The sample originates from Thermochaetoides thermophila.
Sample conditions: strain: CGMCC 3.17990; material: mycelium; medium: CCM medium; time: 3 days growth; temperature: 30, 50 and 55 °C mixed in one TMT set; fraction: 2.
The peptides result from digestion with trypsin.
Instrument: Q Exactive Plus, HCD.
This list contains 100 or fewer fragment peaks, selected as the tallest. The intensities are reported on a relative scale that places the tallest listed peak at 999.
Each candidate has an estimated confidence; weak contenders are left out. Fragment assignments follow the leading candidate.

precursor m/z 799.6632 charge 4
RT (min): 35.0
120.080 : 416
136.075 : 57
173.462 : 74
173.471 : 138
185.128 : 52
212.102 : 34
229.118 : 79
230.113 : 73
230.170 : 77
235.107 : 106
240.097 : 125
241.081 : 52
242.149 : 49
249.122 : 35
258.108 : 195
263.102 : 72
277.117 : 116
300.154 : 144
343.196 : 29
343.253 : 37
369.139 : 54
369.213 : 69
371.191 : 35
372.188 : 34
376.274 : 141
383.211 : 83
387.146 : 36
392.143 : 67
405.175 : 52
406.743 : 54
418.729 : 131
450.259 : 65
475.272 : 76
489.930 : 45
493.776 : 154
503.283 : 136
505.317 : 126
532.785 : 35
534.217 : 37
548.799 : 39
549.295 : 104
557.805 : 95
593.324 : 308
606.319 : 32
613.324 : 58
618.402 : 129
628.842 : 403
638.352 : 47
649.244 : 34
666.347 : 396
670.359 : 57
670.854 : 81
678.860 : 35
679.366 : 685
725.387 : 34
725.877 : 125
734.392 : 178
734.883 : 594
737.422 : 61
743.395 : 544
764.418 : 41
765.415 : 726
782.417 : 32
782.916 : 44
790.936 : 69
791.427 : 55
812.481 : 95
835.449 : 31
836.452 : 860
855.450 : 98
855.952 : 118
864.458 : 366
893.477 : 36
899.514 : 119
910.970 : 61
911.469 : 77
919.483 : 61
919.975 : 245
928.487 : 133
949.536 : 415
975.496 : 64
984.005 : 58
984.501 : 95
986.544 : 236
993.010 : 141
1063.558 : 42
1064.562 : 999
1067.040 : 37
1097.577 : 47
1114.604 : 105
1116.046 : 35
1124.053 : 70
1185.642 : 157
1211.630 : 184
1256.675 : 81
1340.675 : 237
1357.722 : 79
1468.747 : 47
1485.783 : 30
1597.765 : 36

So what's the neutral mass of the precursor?
3194.624 Da, the result of (m/z minus 1.00728) times 4.

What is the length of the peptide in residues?
Its length is 23 residues.

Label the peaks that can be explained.
1064.562 = b7, 836.452 = b5, 765.415 = b4, 679.366 = y10++, 734.883 = y11-NH3++, 743.395 = y11++, 120.080 = immonium F, 949.536 = b6, 628.842 = y9++, 666.347 = b3, 864.458 = y13++, 593.324 = y8++, 919.975 = y14-NH3++, 1340.675 = b9, 986.544 = y6, 258.108 = int(EQ), 1211.630 = b8, 734.392 = y11-H2O++, 1185.642 = y8, 493.776 = y6++, 300.154 = int(ALD), 993.010 = y15++, 376.274 = y1, 503.283 = b2, 928.487 = y14++, 618.402 = y3, 505.317 = y2, 240.097 = int(EQ-H2O), 899.514 = y5, 855.952 = y13-NH3++, 277.117 = int(FE), 235.107 = int(DF-CO), 1114.604 = y7, 549.295 = y7-NH3++, 855.450 = y13-H2O++, 557.805 = y7++, 984.501 = y15-NH3++, 812.481 = y4, 670.854 = y10-NH3++, 1256.675 = y9, 1357.722 = y10, 229.118 = int(LD), 230.170 = intact tag, 230.113 = int(QT), 263.102 = int(DF), 1124.053 = y17++, 790.936 = y12-H2O++, 392.143 = int(DFE), 450.259 = y5++, 919.483 = y14-H2O++, 737.422 = a4, 984.005 = y15-H2O++, 136.075 = immonium Y, 670.359 = y10-H2O++, 791.427 = y12-NH3++, 406.743 = y4++, 405.175 = int(FEQ), 185.128 = int(AL), 242.149 = int(IQ), 638.352 = a3, 1097.577 = y7-NH3, 548.799 = y7-H2O++, 343.253 = b1, 534.217 = int(FEQE), 1597.765 = b11, 371.191 = int(QEI), 249.122 = int(FE-CO), 212.102 = int(QT-H2O), 372.188 = int(QTAA), 1485.783 = y11, 343.196 = int(IQT)

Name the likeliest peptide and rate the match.
1. (+229.16)-LC(+57.02)YVALDFEQEIQTAAQSSH(+57.02)LEK(+229.16) - good, 90%

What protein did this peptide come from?
Actin (CTHT_0062070, G0SE15, Chaetomium thermophilum), residues 216 to 238.

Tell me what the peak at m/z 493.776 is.
The peak at m/z 493.776 is assigned to y6++, which represents the last 6 residues (SSHLEK), charge 2+.

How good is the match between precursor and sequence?
The theoretical m/z is 799.6654, which gives an error of -2.7 ppm.

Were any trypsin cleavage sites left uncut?
Missed cleavages: none.